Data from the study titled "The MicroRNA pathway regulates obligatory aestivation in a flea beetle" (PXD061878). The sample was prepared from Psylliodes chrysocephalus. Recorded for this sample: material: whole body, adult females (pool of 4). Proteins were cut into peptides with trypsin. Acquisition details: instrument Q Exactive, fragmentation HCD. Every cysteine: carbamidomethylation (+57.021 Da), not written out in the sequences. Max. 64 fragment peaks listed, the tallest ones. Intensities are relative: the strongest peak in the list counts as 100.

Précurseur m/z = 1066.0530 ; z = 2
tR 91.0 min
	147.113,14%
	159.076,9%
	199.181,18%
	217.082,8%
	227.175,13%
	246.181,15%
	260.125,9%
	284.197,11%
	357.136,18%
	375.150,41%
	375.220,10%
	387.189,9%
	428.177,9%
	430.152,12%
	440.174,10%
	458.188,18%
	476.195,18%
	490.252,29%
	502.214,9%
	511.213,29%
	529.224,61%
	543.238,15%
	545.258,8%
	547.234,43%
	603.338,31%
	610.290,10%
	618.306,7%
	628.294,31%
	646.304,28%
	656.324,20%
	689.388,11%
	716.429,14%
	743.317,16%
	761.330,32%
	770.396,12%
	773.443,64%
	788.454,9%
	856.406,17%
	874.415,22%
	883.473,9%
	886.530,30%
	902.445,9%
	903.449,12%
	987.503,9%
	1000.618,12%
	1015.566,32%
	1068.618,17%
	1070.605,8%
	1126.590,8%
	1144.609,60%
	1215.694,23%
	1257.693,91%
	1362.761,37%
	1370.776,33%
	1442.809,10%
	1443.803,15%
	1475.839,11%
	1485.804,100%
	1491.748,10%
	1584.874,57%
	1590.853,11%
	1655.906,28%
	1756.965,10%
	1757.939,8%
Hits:
1) TGTDTAVDILEELGLLDEVK, confident
Mods: none
Formula: C92H155N21O36
Precursor error: -1.4 ppm
Explained intensity: 76%
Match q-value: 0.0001
Precursor neutral mass: 2130.091 Da
Residues whose order the peaks leave open: T1-G2
Assigned peaks: y13 (1485.80); y11 (1257.69); y7 (773.44); b6-H2O (529.22); y10 (1144.61); y14 (1584.87); b6 (547.23); b4 (375.15); y12 (1370.78); y9 (1015.57); b8 (761.33); b7-H2O (628.29); y5 (603.34); y8 (886.53); y4 (490.25); y15 (1655.91); b7 (646.30); b9 (874.42); b5 (476.20); b5-H2O (458.19); internal IL-CO (199.18); b4-H2O (357.14); b9-H2O (856.41); b8-H2O (743.32); y2 (246.18); y1 (147.11); y6 (716.43); internal IL (227.18); internal LGL (284.20); y16 (1756.97); y3 (375.22); internal DTAV (387.19); b10 (987.50); b2 (159.08); b3 (260.13); internal TD (217.08); y10-H2O (1126.59); a7 (618.31)